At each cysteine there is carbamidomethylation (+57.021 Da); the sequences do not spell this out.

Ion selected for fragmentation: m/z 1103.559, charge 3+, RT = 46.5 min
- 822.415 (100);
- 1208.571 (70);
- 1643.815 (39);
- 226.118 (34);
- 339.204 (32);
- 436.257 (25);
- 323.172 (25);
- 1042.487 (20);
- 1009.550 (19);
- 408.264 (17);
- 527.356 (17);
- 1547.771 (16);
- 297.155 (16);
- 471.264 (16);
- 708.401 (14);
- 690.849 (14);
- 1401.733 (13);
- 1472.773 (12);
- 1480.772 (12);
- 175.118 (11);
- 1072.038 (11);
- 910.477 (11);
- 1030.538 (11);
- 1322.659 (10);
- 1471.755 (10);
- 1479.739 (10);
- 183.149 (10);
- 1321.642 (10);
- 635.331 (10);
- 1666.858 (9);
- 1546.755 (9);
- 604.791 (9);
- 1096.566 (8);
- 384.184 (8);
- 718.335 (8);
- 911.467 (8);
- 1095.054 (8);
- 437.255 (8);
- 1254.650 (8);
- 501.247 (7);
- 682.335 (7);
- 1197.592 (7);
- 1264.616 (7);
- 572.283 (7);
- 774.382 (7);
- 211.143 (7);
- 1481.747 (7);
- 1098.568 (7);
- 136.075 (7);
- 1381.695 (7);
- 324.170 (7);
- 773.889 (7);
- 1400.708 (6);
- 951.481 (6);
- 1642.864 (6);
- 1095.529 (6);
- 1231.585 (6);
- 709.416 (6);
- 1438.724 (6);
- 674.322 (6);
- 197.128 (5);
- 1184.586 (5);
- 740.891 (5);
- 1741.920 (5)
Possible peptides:
* SVPQASSPKSQMPLQVPPQIPCQDIFSVSR (0.90)
Share of listed intensity explained: 48%
Bond coverage: 8 of 29
Precursor neutral mass: 3307.655 Da
Residues whose order the peaks leave open: S1-L14, Q15-V16, P18-Q19, P21-C22, Q23-D24, I25-S29
Assigned peaks:
  175.118 y1
  297.155 int(PQA)
  323.172 int(PPQ)
  339.204 int(PLQ)
  384.184 int(PQAS)
  436.257 int(PPQI)
  572.283 int(PKSQM)
  604.791 y10++
  708.401 y6
  773.889 y13++
  822.415 y14++
  951.481 y8
  1208.571 y10
  1321.642 y11
  1438.724 b14
  1546.755 y13
  1547.771 y13 M+1
  1643.815 y14

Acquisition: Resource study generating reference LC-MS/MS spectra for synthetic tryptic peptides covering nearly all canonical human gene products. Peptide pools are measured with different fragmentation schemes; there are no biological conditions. Experimental condition: run type: standard. Peptide fragmentation: HCD. Origin: chemical peptide synthesis.